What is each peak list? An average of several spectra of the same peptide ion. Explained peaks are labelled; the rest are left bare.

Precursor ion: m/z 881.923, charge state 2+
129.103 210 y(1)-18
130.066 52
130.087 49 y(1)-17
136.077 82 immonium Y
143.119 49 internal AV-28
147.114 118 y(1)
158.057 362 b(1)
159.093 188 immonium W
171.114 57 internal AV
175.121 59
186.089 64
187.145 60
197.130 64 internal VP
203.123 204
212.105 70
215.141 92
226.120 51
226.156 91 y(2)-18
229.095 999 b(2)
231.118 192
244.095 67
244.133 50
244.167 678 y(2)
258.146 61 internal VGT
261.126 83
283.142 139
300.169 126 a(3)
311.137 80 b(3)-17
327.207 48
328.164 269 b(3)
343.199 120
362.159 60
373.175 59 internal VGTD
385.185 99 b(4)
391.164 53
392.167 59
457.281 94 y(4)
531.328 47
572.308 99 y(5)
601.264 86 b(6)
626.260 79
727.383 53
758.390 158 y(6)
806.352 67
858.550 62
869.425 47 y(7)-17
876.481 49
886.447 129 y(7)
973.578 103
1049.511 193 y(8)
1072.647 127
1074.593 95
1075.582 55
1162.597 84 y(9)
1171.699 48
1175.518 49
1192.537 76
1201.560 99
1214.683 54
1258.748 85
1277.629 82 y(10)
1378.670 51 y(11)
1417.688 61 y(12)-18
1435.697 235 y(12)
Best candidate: (carb)-NAVGTDLYQWDNVPK, firm
Modifications: carbamylation on the N-terminus
Chemical formula: C78H115N21O26
Share of listed intensity explained: 65%

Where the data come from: The sample was prepared from Escherichia coli. Spectra were acquired by HCD fragmentation.